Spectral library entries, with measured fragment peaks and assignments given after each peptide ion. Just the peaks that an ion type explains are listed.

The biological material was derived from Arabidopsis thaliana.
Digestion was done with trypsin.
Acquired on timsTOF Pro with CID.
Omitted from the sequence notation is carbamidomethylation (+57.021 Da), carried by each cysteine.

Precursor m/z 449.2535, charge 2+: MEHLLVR
m_z=766.470; int=36; ann=y6
m_z=637.419; int=100; ann=y5
m_z=500.360; int=60; ann=y4
m_z=387.276; int=94; ann=y3
m_z=380.144; int=6; ann=b3-H2O
m_z=374.726; int=17; ann=y6-H2O²⁺
m_z=319.214; int=31; ann=y5²⁺
Estimated confidence: very strong, 98%

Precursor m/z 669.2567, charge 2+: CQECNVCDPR
m_z=1049.425; int=47; ann=y8
m_z=920.379; int=94; ann=y7
m_z=760.351; int=83; ann=y6
m_z=692.220; int=19; ann=b5
m_z=580.243; int=28; ann=y9-H2O²⁺
m_z=547.240; int=100; ann=y4
m_z=460.695; int=20; ann=y7²⁺
m_z=418.145; int=47; ann=b3
Estimated confidence: very strong, 99%

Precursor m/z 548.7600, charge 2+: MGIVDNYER
m_z=965.488; int=47; ann=y8
m_z=795.384; int=88; ann=y6
m_z=696.308; int=100; ann=y5
m_z=581.276; int=20; ann=y4
m_z=467.230; int=18; ann=y3
m_z=302.158; int=11; ann=b3
Estimated confidence: very strong, 99%